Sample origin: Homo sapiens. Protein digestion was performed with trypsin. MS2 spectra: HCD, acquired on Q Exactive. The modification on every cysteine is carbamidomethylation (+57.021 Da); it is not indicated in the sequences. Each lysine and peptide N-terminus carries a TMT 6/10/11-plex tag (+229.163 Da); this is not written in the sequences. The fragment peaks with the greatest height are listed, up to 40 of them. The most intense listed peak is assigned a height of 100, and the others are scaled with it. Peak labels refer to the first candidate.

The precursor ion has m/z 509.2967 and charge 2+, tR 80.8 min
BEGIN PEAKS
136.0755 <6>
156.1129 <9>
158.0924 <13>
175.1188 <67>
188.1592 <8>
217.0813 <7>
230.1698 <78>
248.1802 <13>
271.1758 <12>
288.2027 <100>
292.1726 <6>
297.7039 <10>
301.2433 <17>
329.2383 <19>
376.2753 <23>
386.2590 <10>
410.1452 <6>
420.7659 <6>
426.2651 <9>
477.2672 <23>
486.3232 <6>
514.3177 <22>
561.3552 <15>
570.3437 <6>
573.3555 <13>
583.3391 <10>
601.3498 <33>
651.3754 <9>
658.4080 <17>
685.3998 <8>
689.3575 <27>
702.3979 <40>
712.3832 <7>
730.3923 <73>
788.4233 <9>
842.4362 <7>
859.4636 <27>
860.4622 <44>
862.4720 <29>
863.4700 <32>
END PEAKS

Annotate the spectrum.
y1 = 175.12 | y2 = 288.20 | y6 = 689.36 | b1 = 329.24 | b2 = 386.26 | b3 = 514.32 | b4 = 601.35 | b5 = 730.39 | y1-NH3 = 158.09 | y2-NH3 = 271.18 | b4-H2O = 583.34 | b5-H2O = 712.38 | a1 = 301.24 | a3 = 486.32 | a4 = 573.36 | a5 = 702.40 | int(SE) = 217.08 | tag ion = 230.17

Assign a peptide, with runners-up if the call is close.
  VGQSEIR, very high, 99%

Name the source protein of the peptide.
E3 ubiquitin-protein ligase HUWE1 (HUWE1, Q7Z6Z7), residues 912 to 918.

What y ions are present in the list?
y1, y2 and y6.